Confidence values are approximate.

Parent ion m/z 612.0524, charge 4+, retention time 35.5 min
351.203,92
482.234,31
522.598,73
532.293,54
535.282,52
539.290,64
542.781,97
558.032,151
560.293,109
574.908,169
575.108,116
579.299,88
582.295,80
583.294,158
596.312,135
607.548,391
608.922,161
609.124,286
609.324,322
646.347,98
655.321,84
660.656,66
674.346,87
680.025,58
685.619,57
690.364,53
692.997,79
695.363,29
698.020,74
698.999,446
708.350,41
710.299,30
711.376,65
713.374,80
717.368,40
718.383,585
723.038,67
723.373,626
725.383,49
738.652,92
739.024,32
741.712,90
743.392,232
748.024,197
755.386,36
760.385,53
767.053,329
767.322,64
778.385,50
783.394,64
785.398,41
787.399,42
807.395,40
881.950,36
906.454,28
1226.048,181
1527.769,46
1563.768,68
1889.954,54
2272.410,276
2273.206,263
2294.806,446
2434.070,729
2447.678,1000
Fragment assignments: 351.203: y3 +FKG; 710.299: y6 +EDD; 767.322: y7 +G; 583.294: y15+++; 655.321: y17+++ +SE; 698.020: y18+++ +K; 558.032: y19++++ +H; 482.234: b4; 783.394: b13++; 522.598: b13+++; 560.293: b14+++ +L; 579.299: b15+++ +G; 660.656: b17+++ +ED; 698.999: b18+++ +D; 748.024: b19+++ +F; 717.368: b12-NH3++; 607.548: p-H2O++++
Top candidate: DTHKSEIAHRFKDLGEDDFKG
Probability: 0.99
Modified residues: none | Calculated mass: 2444.1721 Da | Precursor error: +3.4 ppm | Cleavages seen: 10 of 20 | Protein: Albumin (Cadr_000001877, A0A5N4EFP0) | Protein's organism: Camelus dromedarius

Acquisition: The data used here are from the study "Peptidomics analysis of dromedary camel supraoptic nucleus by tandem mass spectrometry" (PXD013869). The sample was prepared from Camelus dromedarius. Seasonal peptidomics of the dromedary camel supraoptic nucleus, part of a study linking hypothalamo-neurohypophyseal system adaptation to summer dehydration. Tissue extracts from summer (n=3) and winter (n=4) animals were pooled by season, fractionated by HPLC, and peptide-containing fractions were characterized by LC-MS/MS for qualitative comparison. Supraoptic nucleus extracted in aqueous 2,5-dihydroxybenzoic acid; extracts pooled by season, fractionated on C18 HPLC (HFBA) every 2 min; selected fractions analysed by nano-LC (PepMap C18, formic acid/acetonitrile) MS/MS on Bruker Impact HD with CaptiveSpray. Sample details: run type: fraction series; material: supraoptic nucleus; setting: winter; extract: aqueous 2,5-dihydroxybenzoic acid extract, C18 HPLC fraction. Data were acquired on peptides that had not been treated with a protease. The instrument in this experiment was impact HD.